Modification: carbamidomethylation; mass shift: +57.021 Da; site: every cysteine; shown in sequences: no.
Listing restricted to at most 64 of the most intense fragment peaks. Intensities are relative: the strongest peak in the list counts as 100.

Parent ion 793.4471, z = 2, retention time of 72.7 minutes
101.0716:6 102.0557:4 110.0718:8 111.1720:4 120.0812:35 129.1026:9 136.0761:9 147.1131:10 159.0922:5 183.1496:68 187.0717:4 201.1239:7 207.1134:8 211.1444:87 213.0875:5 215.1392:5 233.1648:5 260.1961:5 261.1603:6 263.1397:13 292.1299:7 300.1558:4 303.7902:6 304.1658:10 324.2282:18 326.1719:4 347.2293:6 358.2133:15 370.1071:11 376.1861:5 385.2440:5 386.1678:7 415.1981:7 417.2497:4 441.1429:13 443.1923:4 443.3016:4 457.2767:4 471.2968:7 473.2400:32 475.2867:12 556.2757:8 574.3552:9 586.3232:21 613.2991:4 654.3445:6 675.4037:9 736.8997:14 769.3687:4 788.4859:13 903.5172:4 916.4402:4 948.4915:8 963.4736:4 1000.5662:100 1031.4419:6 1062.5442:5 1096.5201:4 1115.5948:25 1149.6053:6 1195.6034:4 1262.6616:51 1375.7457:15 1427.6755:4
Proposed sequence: LPIFDPDLTVQSLK [0.99]
Modified residues: none; Formula: C74H120N16O22; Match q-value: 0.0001; Protein match: Uncharacterized protein LOC116291958 (LOC116291958, A0A6P8HF54); Measured neutral mass: 1584.880 Da; Termini: one end was not made by the enzyme
Annotation: y1 = 147.1131; y2 = 260.1961; y3 = 347.2293; y4 = 475.2867; y5 = 574.3552; y6 = 675.4037; y7 = 788.4859; y8 = 903.5172; y9 = 1000.5662; y10 = 1115.5948; y11 = 1262.6616; y12 = 1375.7457; y13++ = 736.8997; b2 = 211.1444; b3 = 324.2282; b4 = 471.2968; b5 = 586.3232; y1-H2O = 129.1026; y4-H2O = 457.2767; a2 = 183.1496; a4 = 443.3016; internal TV = 201.1239; internal DP = 213.0875; internal LT = 215.1392; internal IF-CO = 233.1648; internal IF = 261.1603; internal PDL = 326.1719; internal PIF = 358.2133; internal IFD = 376.1861; internal PIFD = 473.2400; internal PDLTVQ = 654.3445; immonium Q = 101.0716; immonium F = 120.0812

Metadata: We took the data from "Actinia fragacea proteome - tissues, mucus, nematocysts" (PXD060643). The sample was sourced from Actinia fragacea. Sample conditions: extract: SDT buffer protein extract, trypsin digest. Protease for the digest: trypsin. Tandem mass spectra were obtained on Q Exactive HF by means of HCD fragmentation.